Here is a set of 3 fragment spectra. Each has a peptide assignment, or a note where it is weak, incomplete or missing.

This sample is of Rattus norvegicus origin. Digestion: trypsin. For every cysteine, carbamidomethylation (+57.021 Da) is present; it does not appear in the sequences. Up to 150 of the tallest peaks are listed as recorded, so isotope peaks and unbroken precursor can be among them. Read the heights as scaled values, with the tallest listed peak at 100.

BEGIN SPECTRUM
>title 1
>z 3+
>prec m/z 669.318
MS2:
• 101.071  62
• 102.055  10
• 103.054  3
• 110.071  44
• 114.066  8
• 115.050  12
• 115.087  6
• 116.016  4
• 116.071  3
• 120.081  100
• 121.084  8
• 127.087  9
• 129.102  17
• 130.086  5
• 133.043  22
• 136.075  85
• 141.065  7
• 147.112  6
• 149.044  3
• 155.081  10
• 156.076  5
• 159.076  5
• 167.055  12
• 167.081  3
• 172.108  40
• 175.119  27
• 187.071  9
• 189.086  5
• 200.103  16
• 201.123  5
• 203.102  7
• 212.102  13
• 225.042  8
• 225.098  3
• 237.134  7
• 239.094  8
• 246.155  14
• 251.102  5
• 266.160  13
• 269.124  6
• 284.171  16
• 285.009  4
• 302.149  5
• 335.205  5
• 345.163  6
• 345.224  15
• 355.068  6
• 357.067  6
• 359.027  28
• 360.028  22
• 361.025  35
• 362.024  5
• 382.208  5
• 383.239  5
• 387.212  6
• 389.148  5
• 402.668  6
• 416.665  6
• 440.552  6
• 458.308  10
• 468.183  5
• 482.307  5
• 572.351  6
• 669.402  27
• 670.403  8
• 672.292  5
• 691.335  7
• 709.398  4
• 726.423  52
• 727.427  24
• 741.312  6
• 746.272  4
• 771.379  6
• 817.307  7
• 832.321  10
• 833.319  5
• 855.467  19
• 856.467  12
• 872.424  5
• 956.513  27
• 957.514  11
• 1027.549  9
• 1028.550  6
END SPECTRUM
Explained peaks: -
Peptide call: not identified

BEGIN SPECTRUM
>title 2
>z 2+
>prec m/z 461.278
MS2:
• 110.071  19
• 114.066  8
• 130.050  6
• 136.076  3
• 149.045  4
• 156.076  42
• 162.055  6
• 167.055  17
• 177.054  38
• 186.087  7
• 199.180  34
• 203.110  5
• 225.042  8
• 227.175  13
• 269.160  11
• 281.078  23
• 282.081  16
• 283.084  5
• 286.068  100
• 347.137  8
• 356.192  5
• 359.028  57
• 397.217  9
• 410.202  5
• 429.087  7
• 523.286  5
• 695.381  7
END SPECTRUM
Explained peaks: y1 +H = 156.076 | y6 = 695.381 | b2 +IL = 227.175 | a2 = 199.180 | imm. H = 110.071
Peptide call: ILLPSNKH (very low)

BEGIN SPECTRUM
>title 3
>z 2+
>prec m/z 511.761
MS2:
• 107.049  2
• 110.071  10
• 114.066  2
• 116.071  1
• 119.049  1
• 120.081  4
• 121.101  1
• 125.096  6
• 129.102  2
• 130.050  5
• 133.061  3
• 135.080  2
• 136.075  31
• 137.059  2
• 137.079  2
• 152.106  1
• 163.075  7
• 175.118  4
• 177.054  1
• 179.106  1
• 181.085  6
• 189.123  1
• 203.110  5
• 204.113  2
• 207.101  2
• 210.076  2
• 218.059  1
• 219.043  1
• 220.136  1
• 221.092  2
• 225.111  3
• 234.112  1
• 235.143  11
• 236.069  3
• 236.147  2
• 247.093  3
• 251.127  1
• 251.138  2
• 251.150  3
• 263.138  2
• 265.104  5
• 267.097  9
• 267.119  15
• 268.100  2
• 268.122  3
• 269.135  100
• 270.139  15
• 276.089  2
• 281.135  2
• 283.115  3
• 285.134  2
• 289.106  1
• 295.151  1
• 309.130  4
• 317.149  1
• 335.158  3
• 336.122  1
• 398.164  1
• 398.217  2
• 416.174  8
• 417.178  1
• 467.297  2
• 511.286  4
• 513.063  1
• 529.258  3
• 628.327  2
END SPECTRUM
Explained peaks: -
Peptide call: unknown